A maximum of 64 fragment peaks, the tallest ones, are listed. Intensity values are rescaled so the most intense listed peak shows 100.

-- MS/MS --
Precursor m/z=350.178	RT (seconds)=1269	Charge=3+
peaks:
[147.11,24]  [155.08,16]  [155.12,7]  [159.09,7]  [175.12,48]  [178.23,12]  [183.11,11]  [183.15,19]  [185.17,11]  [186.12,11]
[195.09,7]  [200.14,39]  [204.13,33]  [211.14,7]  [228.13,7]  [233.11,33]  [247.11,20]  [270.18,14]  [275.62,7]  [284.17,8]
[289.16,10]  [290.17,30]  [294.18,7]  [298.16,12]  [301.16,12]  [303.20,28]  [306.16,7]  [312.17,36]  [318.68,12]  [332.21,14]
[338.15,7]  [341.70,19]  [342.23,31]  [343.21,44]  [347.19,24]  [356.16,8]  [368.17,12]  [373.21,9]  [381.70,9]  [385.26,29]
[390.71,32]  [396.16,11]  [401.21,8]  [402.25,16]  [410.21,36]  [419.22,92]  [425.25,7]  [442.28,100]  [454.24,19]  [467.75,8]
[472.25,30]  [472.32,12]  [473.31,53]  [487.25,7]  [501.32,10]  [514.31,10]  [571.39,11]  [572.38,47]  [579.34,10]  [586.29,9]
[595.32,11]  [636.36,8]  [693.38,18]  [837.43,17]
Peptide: GGPGSGGHGPLR
ID confidence: strong
Modified residues: none
Molecular formula: C43H69N17O14
Bond coverage: 9 of 11
Protein: Zinc finger protein 687 (Znf687, Q9D2D7)
Location: 1103-1114
Measured neutral mass: 1047.512 Da
Interpreted peaks: 175.12 y1, 290.17 y5^2, 312.17 y10^3, 318.68 y6^2, 338.15 b5-H2O, 347.19 y7^2, 356.16 b5, 381.70 y8-H2O^2, 385.26 y3, 390.71 y8^2, 410.21 y9-H2O^2, 419.22 y9^2, 425.25 y4-NH3, 442.28 y4, 467.75 y10^2, 487.25 y11-H2O^2, 579.34 y5, 636.36 y6, 693.38 y7, 837.43 y9

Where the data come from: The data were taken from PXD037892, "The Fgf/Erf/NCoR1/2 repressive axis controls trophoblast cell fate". Species of origin: Mus musculus. Sample details: strain: TSGFP trophoblast stem cell line; material: trophoblast stem cells; genotype: Tbl1x-3xFlag overexpression; treatment: PD0325901; dose: 3 µM; extract: anti-FLAG co-immunoprecipitation of nuclear extract, on-bead digest; method: Orbitrap Fusion Lumos. The proteins were cleaved with trypsin. Method used for fragmentation: HCD.